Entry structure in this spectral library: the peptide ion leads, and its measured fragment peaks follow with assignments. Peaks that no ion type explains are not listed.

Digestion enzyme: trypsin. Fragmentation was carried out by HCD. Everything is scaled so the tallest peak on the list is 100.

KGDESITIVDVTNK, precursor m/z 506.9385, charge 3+
102.054 | 9% imm(E) / 129.101 | 49% y(1)-H2O /
130.086 | 14% y(1)-NH3 / 147.112 | 23% y(1) /
261.155 | 29% y(2) / 362.208 | 26% y(3) /
461.267 | 32% y(4) / 517.229 | 30% b(5) /
576.295 | 86% y(5) / 630.304 | 48% b(6) /
675.364 | 100% y(6) / 713.336 | 60% b(7)-H2O /
731.360 | 66% b(7) / 788.454 | 20% y(7) /
844.442 | 37% b(8) / 889.501 | 21% y(8)
Assignment confidence: firm, 99%

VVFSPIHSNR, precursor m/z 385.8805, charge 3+
86.095 | 39% imm(L/I) / 110.071 | 23% imm(H) /
120.080 | 57% imm(F) / 158.092 | 15% y(1)-NH3 /
171.148 | 41% a(2) / 175.119 | 65% y(1) /
257.129 | 22% y(4)++ / 362.199 | 49% y(6)++ /
376.192 | 23% y(3) / 405.716 | 24% y(7)++ /
513.255 | 100% y(4) / 626.337 | 32% y(5) /
723.394 | 49% y(6)
Assignment confidence: firm, 99%

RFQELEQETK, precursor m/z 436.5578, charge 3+
102.054 | 25% imm(E) / 129.101 | 55% y(1)-H2O /
130.085 | 19% y(1)-NH3 / 147.111 | 28% y(1) /
248.158 | 25% y(2) / 304.177 | 35% b(2) /
432.239 | 46% b(3) / 505.261 | 23% y(4) /
544.246 | 18% b(4)-NH3 / 561.278 | 100% b(4) /
616.304 | 24% y(5)-H2O / 634.309 | 39% y(5)
Assignment confidence: firm, 99%